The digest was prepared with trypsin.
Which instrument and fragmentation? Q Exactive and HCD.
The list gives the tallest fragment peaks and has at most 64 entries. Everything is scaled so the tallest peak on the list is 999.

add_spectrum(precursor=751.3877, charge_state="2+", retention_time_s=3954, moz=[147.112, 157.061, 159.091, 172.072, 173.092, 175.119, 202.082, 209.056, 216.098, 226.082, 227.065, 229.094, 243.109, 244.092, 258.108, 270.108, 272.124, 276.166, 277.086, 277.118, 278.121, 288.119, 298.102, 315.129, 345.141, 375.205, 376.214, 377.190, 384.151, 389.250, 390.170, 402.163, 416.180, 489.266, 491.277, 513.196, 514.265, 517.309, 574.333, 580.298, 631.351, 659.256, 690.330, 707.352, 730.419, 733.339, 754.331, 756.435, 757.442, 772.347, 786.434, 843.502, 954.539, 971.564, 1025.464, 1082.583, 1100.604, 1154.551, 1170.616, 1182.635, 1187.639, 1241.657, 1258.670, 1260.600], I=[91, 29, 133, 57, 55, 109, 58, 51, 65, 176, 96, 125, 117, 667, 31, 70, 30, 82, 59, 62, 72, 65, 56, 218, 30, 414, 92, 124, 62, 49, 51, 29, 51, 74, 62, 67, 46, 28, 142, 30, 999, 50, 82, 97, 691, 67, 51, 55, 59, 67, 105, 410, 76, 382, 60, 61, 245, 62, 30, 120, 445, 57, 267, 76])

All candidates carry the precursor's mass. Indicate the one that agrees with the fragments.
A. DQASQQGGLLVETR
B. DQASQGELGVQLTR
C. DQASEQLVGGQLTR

Chosen: C (DQASEQLVGGQLTR). Matched b and y ions per candidate: 8 for A, 10 for B and 17 for C.

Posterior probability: 0.99
Identified fragments: 175.12 is y1; 216.10 is a2; 226.08 is b2-H2O; 227.07 is b2-NH3; 243.11 is int(GGQ); 244.09 is b2; 258.11 is int(EQ); 270.11 is int(ASE-H2O); 276.17 is y2; 288.12 is int(ASE); 298.10 is b3-NH3; 315.13 is b3; 345.14 is int(SEQ); 384.15 is b4-H2O; 389.25 is y3; 402.16 is b4; 416.18 is int(QASE); 513.20 is b5-H2O; 517.31 is y4; 574.33 is y5; 631.35 is y6; 659.26 is b6; 730.42 is y7; 754.33 is b7-H2O; 772.35 is b7; 843.50 is y8; 954.54 is y9-NH3; 971.56 is y9; 1082.58 is y10-H2O; 1100.60 is y10; 1170.62 is y11-NH3; 1187.64 is y11; 1241.66 is y12-NH3; 1258.67 is y12